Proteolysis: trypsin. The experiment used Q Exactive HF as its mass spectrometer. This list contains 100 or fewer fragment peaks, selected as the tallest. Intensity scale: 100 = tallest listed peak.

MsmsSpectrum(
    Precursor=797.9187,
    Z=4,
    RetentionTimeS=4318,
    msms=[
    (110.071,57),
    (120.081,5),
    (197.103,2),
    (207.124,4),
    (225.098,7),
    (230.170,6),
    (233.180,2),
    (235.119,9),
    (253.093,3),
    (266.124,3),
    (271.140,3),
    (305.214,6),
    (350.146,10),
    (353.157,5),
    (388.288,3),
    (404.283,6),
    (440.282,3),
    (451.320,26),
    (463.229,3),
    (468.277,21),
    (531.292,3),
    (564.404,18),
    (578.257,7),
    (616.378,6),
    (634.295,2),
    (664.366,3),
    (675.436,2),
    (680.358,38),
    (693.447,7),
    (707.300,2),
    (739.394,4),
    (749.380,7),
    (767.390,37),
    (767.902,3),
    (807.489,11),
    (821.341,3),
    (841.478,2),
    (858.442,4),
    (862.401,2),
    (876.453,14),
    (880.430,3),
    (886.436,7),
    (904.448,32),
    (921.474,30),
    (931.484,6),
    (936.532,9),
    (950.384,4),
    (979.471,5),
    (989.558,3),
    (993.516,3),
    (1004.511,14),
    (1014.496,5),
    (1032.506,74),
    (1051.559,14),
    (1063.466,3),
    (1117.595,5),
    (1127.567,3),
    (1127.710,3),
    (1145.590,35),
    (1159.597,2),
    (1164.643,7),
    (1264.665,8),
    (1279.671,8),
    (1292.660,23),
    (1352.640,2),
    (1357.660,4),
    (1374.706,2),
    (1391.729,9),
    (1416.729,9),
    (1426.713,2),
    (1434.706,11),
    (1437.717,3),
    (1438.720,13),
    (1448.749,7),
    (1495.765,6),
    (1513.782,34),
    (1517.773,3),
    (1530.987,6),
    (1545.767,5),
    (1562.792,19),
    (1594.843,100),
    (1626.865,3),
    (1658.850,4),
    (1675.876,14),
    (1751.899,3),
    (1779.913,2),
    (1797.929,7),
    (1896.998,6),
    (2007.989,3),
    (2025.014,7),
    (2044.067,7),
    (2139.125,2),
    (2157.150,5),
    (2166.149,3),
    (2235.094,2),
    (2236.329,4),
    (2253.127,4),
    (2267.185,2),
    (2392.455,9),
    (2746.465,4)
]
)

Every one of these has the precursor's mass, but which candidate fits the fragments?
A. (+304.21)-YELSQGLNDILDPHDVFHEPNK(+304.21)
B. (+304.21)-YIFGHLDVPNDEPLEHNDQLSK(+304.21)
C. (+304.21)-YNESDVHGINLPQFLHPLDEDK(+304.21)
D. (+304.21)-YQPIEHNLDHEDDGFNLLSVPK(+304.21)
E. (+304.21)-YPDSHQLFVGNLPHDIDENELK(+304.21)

Selected: E, (+304.21)-YPDSHQLFVGNLPHDIDENELK(+304.21). Ion types: b and y; matched: 5 for A, 5 for B, 3 for C, 3 for D and 28 for E.

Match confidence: firm, 99%
Annotated peaks: [(451.320, "y1"), (564.404, "y2"), (693.447, "y3"), (807.489, "y4"), (936.532, "y5"), (1051.559, "y6"), (1164.643, "y7"), (1279.671, "y8"), (1416.729, "y9"), (1513.782, "y10"), (1626.865, "y11"), (1797.929, "y13"), (1896.998, "y14"), (2044.067, "y15"), (2157.150, "y16"), (468.277, "b1"), (680.358, "b3"), (767.390, "b4"), (904.448, "b5"), (1032.506, "b6"), (1145.590, "b7"), (1292.660, "b8"), (1391.729, "b9"), (1448.749, "b10"), (1562.792, "b11"), (1675.876, "b12"), (2025.014, "b15"), (2253.127, "b17"), (675.436, "y3-H2O"), (1495.765, "y10-H2O"), (1779.913, "y13-H2O"), (2139.125, "y16-H2O"), (2267.185, "y17-H2O"), (749.380, "b4-H2O"), (886.436, "b5-H2O"), (1014.496, "b6-H2O"), (1374.706, "b9-NH3"), (1545.767, "b11-NH3"), (1658.850, "b12-NH3"), (2007.989, "b15-NH3"), (440.282, "a1"), (739.394, "a4"), (876.453, "a5"), (1004.511, "a6"), (1117.595, "a7"), (1264.665, "a8"), (197.103, "internal SH-CO"), (207.124, "internal PH-CO"), (225.098, "internal SH"), (235.119, "internal PH"), (253.093, "internal HD"), (266.124, "internal HQ"), (271.140, "internal VGN"), (350.146, "internal PHD"), (353.157, "internal SHQ"), (463.229, "internal LPHD"), (578.257, "internal PHDID"), (707.300, "internal PHDIDE"), (110.071, "Imm-H"), (120.081, "Imm-F"), (305.214, "tag ion")]